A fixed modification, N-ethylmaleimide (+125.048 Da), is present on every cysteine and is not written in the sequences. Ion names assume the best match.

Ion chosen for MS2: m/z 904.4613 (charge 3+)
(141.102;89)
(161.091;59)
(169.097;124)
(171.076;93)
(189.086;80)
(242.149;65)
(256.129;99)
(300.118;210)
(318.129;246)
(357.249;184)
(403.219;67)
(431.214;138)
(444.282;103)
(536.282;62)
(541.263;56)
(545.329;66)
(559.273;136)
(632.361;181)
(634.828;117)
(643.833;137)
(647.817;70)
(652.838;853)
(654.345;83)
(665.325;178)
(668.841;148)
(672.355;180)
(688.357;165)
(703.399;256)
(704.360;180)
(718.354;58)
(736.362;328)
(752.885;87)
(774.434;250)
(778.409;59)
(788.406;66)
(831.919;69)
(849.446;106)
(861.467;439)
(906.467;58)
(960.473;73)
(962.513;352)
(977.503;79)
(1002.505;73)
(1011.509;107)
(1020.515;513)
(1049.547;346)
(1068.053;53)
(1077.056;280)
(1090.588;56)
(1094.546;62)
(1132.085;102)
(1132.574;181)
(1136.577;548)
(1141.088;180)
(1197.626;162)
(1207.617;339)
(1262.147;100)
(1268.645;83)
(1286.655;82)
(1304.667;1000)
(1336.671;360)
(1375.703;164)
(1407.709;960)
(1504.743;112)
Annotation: 357.249 = y3 +PLK, 444.282 = y4 +S, 545.329 = y5 +T, 632.361 = y6 +S, 703.399 = y7 +A, 774.434 = y8 +A, 861.467 = y9 +S, 962.513 = y10 +T, 1049.547 = y11 +S, 1136.577 = y12 +S, 1304.667 = y14 +PA, 652.838 = y14(2+), 1375.703 = y15 +A, 688.357 = y15(2+), 1020.515 = y21(2+), 1077.056 = y22(2+) +L, 1141.088 = y23(2+) +Q, 1197.626 = y24(2+) +I, 1262.147 = y25(2+) +E, 189.086 = b2 +TS, 318.129 = b3 +E, 431.214 = b4 +I, 559.273 = b5 +Q, 672.355 = b6 +L, 1094.546 = b10, 1336.671 = b12 +LE, 668.841 = b12(2+), 1407.709 = b13 +A, 704.360 = b13(2+), 752.885 = b14(2+) +P, 788.406 = b15(2+) +A, 831.919 = b16(2+) +S, 1286.655 = y14-18, 643.833 = y14-18(2+), 1011.509 = y21-18(2+), 1068.053 = y22-18(2+), 1132.085 = y23-18(2+), 1132.574 = y23-17(2+), 171.076 = b2-18, 300.118 = b3-18, 541.263 = b5-18, 654.345 = b6-18, 960.473 = b19-18(2+), 161.091 = a2, 403.219 = a4, 141.102 = int AP-28, 169.097 = int AP, 242.149 = int IQ, 256.129 = int PAS, 536.282 = int PSHTL, 665.325 = int PSHTLE
Proposed sequence: TSEIQLPSHTLEAPASSTSAASTSPLK (near certain)
Modified residues: none; Molecular formula: C115H191N31O44; Monoisotopic mass: 2710.3661 Da; Mass error: -1.5 ppm; Bond coverage: 19 of 26; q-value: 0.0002

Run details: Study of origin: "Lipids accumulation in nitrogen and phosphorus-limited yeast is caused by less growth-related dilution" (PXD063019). Species listed for the study: Yarrowia lipolytica and Rhodotorula toruloides. The sample: strain: IFO0880; material: cells; method: label-free data-dependent acquisition, Orbitrap Fusion Lumos. The protein sample was treated with trypsin for digestion. Fragmentation: HCD.